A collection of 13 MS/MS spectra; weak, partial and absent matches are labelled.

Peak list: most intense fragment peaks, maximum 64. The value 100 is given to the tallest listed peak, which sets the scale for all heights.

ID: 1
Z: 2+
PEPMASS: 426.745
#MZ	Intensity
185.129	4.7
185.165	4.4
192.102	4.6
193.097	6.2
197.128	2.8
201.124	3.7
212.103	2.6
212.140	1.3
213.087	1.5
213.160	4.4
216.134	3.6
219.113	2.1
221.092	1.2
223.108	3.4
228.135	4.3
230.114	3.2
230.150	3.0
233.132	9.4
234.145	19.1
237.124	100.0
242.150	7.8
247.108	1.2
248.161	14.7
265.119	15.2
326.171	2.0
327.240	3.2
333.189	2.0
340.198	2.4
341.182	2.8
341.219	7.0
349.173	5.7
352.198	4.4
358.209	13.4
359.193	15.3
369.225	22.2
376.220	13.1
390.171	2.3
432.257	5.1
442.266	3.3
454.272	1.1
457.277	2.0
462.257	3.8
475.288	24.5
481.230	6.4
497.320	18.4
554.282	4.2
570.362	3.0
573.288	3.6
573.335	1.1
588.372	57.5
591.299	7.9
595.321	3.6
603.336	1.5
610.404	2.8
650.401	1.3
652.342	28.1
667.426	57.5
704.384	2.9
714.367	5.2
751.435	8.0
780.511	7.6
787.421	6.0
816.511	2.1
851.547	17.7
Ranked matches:
  TYLVQTK, probability 0.95
Modified residues: none | Molecular formula: C39H65N9O12 | Explained intensity: 50% | Cleavages seen: 5 of 6 | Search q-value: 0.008 | From protein: Threonine--tRNA ligase, cytoplasmic (THS1, P04801) | Observed mass: 851.475 Da | Order not shown by the fragments: T6-K7
Annotation:
a2	237.124
y5	588.372
y4	475.288
y3-NH3	359.193
b2	265.119
y2	248.161
y3-H2O	358.209
y3	376.220
y6	751.435
int LVQ	341.219
int LV	213.160
int LV-CO	185.165
int VQ	228.135
int LVQT	442.266
int QT	230.114
y5-H2O	570.362
y2-H2O	230.150
int QT-H2O	212.103
y4-H2O	457.277
b2-H2O	247.108

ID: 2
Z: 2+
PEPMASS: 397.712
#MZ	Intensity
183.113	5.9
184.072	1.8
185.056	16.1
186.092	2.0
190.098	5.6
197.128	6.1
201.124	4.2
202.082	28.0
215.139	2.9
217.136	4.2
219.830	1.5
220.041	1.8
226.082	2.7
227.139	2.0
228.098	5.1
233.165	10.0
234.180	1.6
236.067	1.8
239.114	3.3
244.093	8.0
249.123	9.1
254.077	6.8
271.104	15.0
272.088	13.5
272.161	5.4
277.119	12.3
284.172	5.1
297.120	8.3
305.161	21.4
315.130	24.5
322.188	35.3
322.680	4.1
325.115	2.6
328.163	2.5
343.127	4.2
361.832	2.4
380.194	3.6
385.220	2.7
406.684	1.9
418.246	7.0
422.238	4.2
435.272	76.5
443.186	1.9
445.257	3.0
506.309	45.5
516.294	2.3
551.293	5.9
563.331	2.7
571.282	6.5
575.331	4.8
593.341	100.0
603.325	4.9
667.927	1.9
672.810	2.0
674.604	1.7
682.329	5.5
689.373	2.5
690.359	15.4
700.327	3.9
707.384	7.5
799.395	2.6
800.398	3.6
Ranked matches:
  SNSALFR, probability 0.95
Modified residues: none | Molecular formula: C34H55N11O11 | Explained intensity: 66% | Cleavages seen: 5 of 6 | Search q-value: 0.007 | From protein: Fatty acid synthase subunit beta (FAS1, P07149) | Observed mass: 793.409 Da | Order not shown by the fragments: F6-R7
Annotation:
y5	593.341
y3	435.272
y4	506.309
y2	322.188
b2	202.082
y2-NH3	305.161
b2-NH3	185.056
y6-NH3	690.359
b3-H2O	271.104
b3-NH3	272.088
y6	707.384
y3-NH3	418.246
int SAL	272.161
y5-H2O	575.331
b4-NH3	343.127
y6-H2O	689.373
b2-H2O	184.072

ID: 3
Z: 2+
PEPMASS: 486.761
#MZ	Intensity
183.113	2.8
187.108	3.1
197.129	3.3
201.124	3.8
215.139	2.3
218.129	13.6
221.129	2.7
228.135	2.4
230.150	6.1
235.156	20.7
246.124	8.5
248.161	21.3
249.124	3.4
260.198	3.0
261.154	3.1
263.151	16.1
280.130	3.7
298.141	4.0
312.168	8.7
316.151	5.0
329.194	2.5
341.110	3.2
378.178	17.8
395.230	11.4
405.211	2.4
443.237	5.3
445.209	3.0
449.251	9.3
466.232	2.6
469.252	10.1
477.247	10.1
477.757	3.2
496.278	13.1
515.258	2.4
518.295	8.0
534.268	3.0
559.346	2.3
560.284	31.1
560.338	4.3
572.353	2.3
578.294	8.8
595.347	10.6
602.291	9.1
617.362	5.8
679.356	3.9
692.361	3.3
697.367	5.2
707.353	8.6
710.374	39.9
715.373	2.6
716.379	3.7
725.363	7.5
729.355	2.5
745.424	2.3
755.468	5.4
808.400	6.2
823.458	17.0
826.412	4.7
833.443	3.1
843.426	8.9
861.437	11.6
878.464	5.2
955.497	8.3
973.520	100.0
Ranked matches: none found
Observed mass: 971.507 Da

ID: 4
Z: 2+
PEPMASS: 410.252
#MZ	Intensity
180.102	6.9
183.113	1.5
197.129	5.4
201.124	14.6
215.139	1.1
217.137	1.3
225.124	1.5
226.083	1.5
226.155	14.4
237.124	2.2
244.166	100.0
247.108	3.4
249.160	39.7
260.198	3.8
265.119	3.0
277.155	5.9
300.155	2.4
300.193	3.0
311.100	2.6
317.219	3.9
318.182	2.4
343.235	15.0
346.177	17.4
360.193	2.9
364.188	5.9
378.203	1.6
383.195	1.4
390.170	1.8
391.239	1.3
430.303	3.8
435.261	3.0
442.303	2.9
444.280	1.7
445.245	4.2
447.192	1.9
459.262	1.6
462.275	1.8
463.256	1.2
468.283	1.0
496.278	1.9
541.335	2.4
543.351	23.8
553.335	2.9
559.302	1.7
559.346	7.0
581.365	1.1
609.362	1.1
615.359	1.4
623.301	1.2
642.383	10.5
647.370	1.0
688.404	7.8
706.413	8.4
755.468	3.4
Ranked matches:
  LYTVVPK, probability 0.90
Modified residues: none | Molecular formula: C40H66N8O10 | Explained intensity: 77% | Cleavages seen: 5 of 6 | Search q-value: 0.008 | From protein: Isoleucine--tRNA ligase, cytoplasmic (ILS1, P09436) | Observed mass: 818.489 Da | Order not shown by the fragments: P6-K7
Annotation:
y2	244.166
a2	249.160
y5	543.351
int YTV-H2O	346.177
y3	343.235
int TV	201.124
y2-H2O	226.155
y6	706.413
y6-H2O	688.404
int YTV	364.188
b2	277.155
int VP	197.129
int YT-H2O	247.108
int TVV	300.193
int YT	265.119
b3-H2O	360.193
y4	442.303
int YT-CO	237.124
b4-H2O	459.262
b3	378.203
int TV-H2O	183.113
int YTVV	463.256

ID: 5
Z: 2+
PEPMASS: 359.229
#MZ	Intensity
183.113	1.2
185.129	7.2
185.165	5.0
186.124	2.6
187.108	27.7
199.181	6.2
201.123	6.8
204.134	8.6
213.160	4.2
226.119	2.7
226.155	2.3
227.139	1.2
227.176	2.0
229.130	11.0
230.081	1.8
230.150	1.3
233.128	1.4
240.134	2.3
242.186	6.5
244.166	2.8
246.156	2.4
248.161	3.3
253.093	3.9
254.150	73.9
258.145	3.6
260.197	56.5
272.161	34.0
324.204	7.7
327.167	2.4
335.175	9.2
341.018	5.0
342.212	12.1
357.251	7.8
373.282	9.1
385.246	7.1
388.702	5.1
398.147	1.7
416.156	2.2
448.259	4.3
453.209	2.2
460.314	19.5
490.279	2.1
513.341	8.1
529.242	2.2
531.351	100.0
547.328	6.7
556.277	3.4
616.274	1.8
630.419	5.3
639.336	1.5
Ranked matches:
  SVASIIK, probability 0.90
Modified residues: none | Molecular formula: C32H60N8O10 | Explained intensity: 73% | Cleavages seen: 5 of 6 | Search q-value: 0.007 | From protein: T-complex protein 1 subunit epsilon (CCT5, P40413) | Observed mass: 716.443 Da | Order not shown by the fragments: I6-K7
Annotation:
y5	531.351
int ASI-H2O	254.150
y2	260.197
int ASI	272.161
b2	187.108
y4	460.314
y3	373.282
y5-H2O	513.341
int ASII	385.246
int SI	201.123
y2-H2O	242.186
int II-CO	199.181
y6	630.419
b3	258.145
b4-H2O	327.167
b3-H2O	240.134
int II	227.176
a3	230.150
int SI-H2O	183.113

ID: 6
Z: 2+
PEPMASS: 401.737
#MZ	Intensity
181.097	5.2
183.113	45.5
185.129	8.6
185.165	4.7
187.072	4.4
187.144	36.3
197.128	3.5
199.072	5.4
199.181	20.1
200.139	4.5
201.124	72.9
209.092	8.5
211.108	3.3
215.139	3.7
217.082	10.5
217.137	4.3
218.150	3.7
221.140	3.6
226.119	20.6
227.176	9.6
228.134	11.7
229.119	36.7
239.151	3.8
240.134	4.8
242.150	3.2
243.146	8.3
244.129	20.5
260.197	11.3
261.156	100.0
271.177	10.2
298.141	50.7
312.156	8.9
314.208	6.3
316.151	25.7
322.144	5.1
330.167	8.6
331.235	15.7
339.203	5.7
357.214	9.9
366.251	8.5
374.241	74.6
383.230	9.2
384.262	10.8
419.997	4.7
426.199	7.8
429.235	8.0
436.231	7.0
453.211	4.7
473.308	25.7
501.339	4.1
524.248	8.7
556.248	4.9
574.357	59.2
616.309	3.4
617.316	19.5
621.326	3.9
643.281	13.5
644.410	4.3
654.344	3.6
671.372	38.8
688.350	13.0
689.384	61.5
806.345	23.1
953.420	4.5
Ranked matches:
  LDTVINK, probability 0.90
Modified residues: none | Molecular formula: C35H63N9O12 | Explained intensity: 62% | Cleavages seen: 5 of 6 | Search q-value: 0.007 | From protein: General negative regulator of transcription subunit 1 (CDC39, P25655) | Observed mass: 801.459 Da | Order not shown by the fragments: N6-K7
Annotation:
y2	261.156
y3	374.241
a2	201.124
y6	689.384
y5	574.357
int DTV-H2O	298.141
y6-H2O	671.372
b2	229.119
int DTV	316.151
y4	473.308
y2-NH3	244.129
int IN	228.134
int DT	217.082
y3-NH3	357.214
b3-H2O	312.156
b3	330.167
y2-H2O	243.146
b4	429.235
int TVI	314.208
int DT-H2O	199.072
int IN-CO	200.139
b2-H2O	211.108

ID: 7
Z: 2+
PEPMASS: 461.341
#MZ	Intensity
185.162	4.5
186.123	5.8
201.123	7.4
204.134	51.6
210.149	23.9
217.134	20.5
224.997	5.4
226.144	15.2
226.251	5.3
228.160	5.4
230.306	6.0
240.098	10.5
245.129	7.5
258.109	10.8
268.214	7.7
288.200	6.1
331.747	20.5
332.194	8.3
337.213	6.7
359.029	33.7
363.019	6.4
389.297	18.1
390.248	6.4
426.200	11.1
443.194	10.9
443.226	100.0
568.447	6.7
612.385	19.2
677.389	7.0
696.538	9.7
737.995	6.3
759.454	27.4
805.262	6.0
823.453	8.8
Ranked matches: not identified
Observed mass: 920.667 Da

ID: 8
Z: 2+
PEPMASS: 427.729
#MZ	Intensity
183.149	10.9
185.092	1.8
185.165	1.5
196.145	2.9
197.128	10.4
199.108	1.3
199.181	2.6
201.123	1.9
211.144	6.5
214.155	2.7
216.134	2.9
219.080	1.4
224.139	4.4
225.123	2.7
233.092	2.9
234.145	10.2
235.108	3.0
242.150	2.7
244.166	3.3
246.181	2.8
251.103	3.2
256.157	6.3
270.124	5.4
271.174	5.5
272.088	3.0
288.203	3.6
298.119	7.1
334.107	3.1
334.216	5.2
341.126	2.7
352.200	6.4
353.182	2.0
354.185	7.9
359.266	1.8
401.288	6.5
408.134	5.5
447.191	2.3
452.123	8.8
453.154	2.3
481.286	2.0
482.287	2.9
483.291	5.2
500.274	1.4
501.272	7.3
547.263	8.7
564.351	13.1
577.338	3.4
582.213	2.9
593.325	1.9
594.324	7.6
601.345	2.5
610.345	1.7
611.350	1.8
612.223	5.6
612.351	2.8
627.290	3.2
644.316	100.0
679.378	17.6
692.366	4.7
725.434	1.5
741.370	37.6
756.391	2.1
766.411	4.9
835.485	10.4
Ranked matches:
  LPPGWER, probability 0.50
Observed mass: 853.443 Da
Annotation:
y5	644.316
y6	741.370
a2	183.149
y4	547.263
b2	211.144
y5-NH3	627.290

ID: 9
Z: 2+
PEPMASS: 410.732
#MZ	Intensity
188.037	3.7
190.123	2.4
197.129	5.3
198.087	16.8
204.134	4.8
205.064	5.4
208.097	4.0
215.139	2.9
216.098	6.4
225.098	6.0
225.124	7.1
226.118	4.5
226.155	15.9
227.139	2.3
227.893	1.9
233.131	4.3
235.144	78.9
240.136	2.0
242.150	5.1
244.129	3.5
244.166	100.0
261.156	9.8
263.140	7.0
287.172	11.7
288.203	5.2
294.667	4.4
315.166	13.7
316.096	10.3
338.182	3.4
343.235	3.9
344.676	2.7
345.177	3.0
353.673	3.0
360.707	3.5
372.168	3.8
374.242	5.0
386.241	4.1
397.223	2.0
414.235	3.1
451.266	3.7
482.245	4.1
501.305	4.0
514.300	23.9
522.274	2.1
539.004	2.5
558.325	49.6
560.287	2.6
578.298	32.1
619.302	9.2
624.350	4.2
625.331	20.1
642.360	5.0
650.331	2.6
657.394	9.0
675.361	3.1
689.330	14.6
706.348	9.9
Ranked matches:
  YVGSAVPK, probability 0.90
Modified residues: none | Molecular formula: C38H61N9O11 | Explained intensity: 56% | Cleavages seen: 5 of 7 | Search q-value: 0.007 | From protein: Ribosomal RNA-processing protein 14 (RRP14, P36080) | Observed mass: 819.449 Da | Order not shown by the fragments: S4-A5, P7-K8
Annotation:
y2	244.166
a2	235.144
y6	558.325
int GSA-H2O	198.087
y2-H2O	226.155
int VGSA	315.166
y7	657.394
b2	263.140
int GSA	216.098
int VP	197.129
y5-H2O++	242.150
int VGS-H2O	226.118
y5	501.305
y3	343.235
int VGS	244.129
y2-NH3	227.139

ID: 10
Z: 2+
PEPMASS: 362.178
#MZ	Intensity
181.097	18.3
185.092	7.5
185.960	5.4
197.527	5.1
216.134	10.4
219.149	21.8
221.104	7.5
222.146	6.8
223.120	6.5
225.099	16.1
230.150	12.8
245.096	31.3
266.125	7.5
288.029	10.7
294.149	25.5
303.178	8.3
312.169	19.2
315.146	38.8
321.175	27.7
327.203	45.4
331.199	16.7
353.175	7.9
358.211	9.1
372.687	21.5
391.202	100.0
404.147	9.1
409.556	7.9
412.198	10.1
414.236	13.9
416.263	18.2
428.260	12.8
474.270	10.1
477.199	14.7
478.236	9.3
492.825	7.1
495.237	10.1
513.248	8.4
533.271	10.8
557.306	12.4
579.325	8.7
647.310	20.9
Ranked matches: unidentified
Observed mass: 722.341 Da

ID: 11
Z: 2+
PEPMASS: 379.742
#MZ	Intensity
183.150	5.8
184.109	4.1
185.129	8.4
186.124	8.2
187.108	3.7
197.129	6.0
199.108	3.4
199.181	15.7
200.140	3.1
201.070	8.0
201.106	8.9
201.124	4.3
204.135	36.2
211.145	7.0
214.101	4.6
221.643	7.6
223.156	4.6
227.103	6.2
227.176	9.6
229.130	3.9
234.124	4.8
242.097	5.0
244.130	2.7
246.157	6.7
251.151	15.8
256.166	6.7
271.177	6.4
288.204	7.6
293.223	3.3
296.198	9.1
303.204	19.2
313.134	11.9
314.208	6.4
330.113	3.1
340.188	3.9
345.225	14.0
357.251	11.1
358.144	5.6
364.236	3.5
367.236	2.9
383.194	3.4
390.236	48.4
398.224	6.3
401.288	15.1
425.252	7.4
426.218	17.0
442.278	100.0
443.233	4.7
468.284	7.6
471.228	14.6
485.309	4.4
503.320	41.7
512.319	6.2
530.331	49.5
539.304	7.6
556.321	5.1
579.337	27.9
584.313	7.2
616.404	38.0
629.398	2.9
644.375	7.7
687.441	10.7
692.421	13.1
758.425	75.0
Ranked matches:
  AALLSVGK, probability 0.95
Modified residues: none | Molecular formula: C34H63N9O10 | Explained intensity: 28% | Cleavages seen: 6 of 7 | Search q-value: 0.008 | From protein: D-arabinono-1,4-lactone oxidase (ALO1, P54783) | Observed mass: 757.469 Da | Order not shown by the fragments: G7-K8
Annotation:
y4	390.236
y5	503.320
y6	616.404
y2	204.135
y3	303.204
y7	687.441
int LLS-H2O	296.198
y2-H2O	186.124
b3	256.166
int LLS	314.208
y5-H2O	485.309
y2-NH3	187.108
int SVG	244.130

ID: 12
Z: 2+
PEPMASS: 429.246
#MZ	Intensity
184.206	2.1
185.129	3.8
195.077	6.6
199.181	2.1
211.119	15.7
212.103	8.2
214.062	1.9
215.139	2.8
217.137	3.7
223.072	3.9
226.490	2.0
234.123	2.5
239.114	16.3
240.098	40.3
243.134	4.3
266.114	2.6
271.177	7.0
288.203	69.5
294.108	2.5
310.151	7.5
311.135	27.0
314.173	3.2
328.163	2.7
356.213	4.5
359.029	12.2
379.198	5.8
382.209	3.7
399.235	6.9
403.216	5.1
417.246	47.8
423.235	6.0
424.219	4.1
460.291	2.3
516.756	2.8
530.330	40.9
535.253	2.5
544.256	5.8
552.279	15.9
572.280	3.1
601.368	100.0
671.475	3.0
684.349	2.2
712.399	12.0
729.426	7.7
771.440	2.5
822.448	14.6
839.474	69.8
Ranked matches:
  QQALELR, probability 0.95
Modified residues: none | Molecular formula: C36H64N12O12 | Explained intensity: 69% | Cleavages seen: 5 of 6 | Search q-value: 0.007 | From protein: Heat shock protein 104 (HSP104, P31539) | Observed mass: 856.477 Da | Order not shown by the fragments: L6-R7
Annotation:
y5	601.368
y2	288.203
y3	417.246
y4	530.330
b2-NH3	240.098
b3-NH3	311.135
b2-H2O	239.114
b5-H2O	552.279
y6-NH3	712.399
y6	729.426
b3-H2O	310.151
y2-NH3	271.177
y3-H2O	399.235
b4-H2O	423.235
y6-H2O++	356.213
int LE	243.134
b4-NH3	424.219
int AL	185.129
int ALE	314.173
int LE-CO	215.139
b3	328.163

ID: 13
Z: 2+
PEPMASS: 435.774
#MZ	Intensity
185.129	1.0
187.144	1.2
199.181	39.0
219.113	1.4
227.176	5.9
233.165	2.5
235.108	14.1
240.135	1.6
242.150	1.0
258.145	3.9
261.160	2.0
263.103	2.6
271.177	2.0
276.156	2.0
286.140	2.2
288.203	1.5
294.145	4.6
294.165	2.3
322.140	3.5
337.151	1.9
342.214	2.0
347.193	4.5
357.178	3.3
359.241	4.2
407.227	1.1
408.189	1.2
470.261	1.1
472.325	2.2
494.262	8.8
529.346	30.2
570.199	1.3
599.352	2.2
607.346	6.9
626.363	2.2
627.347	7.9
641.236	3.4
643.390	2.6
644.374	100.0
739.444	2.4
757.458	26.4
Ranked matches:
  LLDQLLR, probability 0.40
  LLDQILR, probability 0.40
Observed mass: 869.533 Da
Annotation for the first candidate:
y5	644.374
a2	199.181
y4	529.346
y6	757.458
y5-NH3	627.347
b2	227.176
int LDQ	357.178
y6-H2O	739.444
y5-H2O	626.363
y2-NH3	271.177
y2	288.203
b4	470.261
int QL	242.150

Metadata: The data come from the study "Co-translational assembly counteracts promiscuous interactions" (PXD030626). Sample source (organism): Saccharomyces cerevisiae. Digested with trypsin. Measured on Orbitrap Fusion Lumos. Multiply charged fragments may be listed at their singly charged m/z, since the data were charge-deconvoluted.